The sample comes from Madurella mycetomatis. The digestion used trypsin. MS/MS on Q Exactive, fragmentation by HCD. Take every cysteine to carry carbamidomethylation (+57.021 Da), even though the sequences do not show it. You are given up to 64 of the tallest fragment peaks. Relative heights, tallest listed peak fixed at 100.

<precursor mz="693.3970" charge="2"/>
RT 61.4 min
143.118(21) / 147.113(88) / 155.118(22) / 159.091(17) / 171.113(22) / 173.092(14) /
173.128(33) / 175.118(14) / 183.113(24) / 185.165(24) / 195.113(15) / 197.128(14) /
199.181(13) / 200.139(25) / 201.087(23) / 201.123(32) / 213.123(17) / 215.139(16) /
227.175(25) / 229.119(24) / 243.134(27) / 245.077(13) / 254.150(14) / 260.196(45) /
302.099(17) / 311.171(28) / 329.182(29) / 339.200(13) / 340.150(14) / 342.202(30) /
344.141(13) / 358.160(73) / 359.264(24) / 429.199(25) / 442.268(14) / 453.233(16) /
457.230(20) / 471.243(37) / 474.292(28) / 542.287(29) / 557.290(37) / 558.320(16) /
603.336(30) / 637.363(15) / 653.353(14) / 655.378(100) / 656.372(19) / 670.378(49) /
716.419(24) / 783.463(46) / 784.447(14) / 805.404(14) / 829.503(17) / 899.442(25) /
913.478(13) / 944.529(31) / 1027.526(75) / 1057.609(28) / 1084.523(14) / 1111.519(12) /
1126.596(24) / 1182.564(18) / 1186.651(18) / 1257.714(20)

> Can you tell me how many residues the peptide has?
Residues: 12.

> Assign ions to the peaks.
y1 (147.11), int. AE-CO (173.09), b2-NH3 (183.11), int. LL-CO (199.18), b2 (200.14), int. AE (201.09), int. LD-CO (201.12), int. EL-CO (215.14), int. LL (227.18), int. LD (229.12), int. EL (243.13), int. ED (245.08), y2 (260.20), b3-H2O (311.17), b3 (329.18), int. ELD-H2O (340.15), int. LDL (342.20), int. ELD (358.16), y3 (359.26), int. AELD (429.20), b4 (442.27), int. LEDV (457.23), int. ELDL (471.24), y4 (474.29), b5 (557.29), y5 (603.34), b6-NH3 (653.35), b6 (670.38), y6 (716.42), b7 (783.46), y7 (829.50), y8 (944.53), b9 (1027.53), y9 (1057.61), b10 (1126.60), y10 (1186.65)

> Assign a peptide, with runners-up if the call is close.
- KAELDLLEDVIK (0.99)

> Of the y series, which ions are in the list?
y1, y2, y3, y4, y5, y6, y7, y8, y9 and y10.

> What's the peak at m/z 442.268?
The ion b4 accounts for m/z 442.268: the first 4 residues (KAEL), charge 1+.

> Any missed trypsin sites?
The chain stayed uncut after K1, which makes 1.